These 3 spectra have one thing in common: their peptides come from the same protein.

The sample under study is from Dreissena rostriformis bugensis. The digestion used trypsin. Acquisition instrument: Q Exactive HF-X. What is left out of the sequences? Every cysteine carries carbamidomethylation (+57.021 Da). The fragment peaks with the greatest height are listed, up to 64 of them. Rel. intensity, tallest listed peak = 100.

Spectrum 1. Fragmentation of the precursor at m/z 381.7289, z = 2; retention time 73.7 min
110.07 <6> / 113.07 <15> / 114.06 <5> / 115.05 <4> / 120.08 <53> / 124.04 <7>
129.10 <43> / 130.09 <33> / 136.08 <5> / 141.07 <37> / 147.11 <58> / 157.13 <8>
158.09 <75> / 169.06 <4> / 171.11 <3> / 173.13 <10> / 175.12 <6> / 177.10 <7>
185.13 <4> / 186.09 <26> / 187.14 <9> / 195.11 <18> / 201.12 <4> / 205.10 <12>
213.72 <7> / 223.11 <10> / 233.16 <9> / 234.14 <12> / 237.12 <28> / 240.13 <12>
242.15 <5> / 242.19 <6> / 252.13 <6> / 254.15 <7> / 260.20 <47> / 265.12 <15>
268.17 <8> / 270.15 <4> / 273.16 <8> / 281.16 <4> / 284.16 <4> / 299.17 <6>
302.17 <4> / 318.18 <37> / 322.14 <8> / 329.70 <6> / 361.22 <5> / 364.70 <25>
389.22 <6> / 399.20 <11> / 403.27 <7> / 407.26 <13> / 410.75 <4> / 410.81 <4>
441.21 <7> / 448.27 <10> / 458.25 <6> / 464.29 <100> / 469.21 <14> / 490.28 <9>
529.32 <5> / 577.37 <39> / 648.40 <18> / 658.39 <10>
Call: NALGFIK
ID confidence: 99%
Peaks accounted for: 120.08 F immonium; 129.10 y1-H2O; 130.09 y1-NH3; 147.11 y1; 157.13 int(AL-CO); 158.09 a2; 169.06 b2-NH3; 171.11 int(LG); 177.10 int(GF-CO); 185.13 int(AL); 186.09 b2; 205.10 int(GF); 242.15 int(ALG); 242.19 y2-H2O; 260.20 y2; 281.16 b3-H2O; 299.17 b3; 318.18 int(LGF); 389.22 int(ALGF); 407.26 y3; 464.29 y4; 577.37 y5; 648.40 y6

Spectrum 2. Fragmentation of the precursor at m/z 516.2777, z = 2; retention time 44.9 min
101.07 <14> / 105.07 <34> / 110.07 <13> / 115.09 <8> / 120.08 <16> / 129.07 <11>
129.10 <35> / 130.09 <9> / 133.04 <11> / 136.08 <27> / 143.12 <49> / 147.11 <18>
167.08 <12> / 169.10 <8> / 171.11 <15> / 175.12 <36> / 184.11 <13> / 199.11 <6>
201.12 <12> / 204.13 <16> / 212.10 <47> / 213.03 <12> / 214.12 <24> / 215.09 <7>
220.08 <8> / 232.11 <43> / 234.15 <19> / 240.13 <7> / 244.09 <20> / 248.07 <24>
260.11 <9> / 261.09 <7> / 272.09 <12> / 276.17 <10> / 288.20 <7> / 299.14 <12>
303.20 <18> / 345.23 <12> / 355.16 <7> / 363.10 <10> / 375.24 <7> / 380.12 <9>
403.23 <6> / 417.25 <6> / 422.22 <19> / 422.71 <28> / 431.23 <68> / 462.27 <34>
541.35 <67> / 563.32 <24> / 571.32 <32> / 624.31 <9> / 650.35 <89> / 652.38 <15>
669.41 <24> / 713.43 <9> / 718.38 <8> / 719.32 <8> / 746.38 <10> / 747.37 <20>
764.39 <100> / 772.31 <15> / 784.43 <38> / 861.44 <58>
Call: GLPNSTSVTR
ID confidence: 99%
Peaks accounted for: 143.12 a2; 171.11 b2; 175.12 y1; 184.11 int(PN-CO); 201.12 int(VT); 212.10 int(PN); 276.17 y2; 299.14 int(PNS); 375.24 y3; 422.22 y8-H2O²⁺; 422.71 y8-NH3²⁺; 431.23 y8²⁺; 462.27 y4; 563.32 y5; 650.35 y6; 746.38 y7-H2O; 747.37 y7-NH3; 764.39 y7; 861.44 y8

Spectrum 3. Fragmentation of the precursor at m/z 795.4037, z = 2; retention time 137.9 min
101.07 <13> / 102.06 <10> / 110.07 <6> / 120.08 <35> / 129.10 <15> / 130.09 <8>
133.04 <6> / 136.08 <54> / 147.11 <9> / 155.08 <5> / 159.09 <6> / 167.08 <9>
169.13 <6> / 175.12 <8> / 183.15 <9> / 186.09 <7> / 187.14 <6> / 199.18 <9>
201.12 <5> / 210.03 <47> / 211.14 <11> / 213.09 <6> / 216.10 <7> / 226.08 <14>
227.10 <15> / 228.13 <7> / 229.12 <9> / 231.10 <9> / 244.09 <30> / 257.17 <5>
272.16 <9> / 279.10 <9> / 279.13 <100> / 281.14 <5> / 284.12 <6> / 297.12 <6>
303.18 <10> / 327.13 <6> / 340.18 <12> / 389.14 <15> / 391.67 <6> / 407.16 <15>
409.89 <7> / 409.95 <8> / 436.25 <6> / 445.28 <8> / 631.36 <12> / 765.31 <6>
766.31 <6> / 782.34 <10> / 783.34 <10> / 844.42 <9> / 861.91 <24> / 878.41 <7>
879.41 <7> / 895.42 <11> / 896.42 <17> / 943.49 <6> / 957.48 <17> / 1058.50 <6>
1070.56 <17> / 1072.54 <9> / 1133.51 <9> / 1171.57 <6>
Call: ENYIIYYWQGLK
ID confidence: 99%
Peaks accounted for: 101.07 Q immonium; 102.06 a1; 129.10 y1-H2O; 130.09 y1-NH3; 136.08 Y immonium; 147.11 y1; 159.09 W immonium; 216.10 a2; 226.08 b2-H2O; 244.09 b2; 389.14 b3-H2O; 407.16 b3; 445.28 y4; 631.36 y5; 957.48 y7; 1070.56 y8

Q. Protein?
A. HP domain-containing protein (DPMN_188841, A0A9D4IBQ5, Dreissena polymorpha).

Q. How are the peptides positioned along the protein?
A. NALGFIK (344-350), GLPNSTSVTR (353-362), ENYIIYYWQGLK (466-477).

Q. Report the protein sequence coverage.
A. 3% (29 of 848 residues).